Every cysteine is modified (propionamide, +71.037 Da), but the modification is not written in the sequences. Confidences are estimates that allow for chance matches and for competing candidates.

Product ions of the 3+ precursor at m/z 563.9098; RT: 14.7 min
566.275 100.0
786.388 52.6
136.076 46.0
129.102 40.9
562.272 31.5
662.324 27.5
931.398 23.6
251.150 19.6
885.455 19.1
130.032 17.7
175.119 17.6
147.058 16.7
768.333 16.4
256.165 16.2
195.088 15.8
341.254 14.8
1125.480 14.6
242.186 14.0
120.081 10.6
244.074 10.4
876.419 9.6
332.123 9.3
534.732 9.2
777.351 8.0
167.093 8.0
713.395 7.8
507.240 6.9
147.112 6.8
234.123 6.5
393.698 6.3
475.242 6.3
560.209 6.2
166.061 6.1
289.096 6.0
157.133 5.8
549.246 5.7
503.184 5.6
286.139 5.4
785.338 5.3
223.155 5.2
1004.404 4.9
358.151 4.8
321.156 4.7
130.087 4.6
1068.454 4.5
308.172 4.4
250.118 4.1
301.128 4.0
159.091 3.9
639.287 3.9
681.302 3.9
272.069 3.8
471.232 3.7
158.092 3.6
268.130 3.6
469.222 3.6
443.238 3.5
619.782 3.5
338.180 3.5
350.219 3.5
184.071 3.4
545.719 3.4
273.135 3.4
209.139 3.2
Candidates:
1) CNYLGHYSDPMYR [almost certain, 99%]
PTMs: only the fixed ones
Monoisotopic mass: 1688.7075 Da
Protein match: Thrombospondin-1 (THBS1, P07996)
Location: 663-675
Organism: Homo sapiens
Measured neutral mass: 1688.708 Da
Peak identities: 136.076 (Y immonium), 147.058 (a1), 158.092 (y1-NH3), 175.119 (y1), 272.069 (b2-NH3), 289.096 (b2), 308.172 (LGH internal), 321.156 (y2-NH3), 338.180 (y2), 358.151 (GHY internal), 469.222 (y3), 471.232 (YLGH internal), 503.184 (HYSD internal), 534.732 (y8++), 549.246 (y4-NH3), 566.275 (y4), 619.782 (y10++), 681.302 (y5), 768.333 (y6), 931.398 (y7), 1068.454 (y8), 1125.480 (y9)

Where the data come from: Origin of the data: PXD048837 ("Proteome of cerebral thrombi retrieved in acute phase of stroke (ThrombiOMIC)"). Taxon: Homo sapiens. Sample conditions: material: cerebral thrombus; clinical group: acute ischemic stroke with large vessel occlusion; treatment: mechanical thrombectomy; extract: gel portion 130-40 kDa, in-gel tryptic digest. Proteins were subjected to digestion with trypsin. Acquisition: HCD on Q Exactive.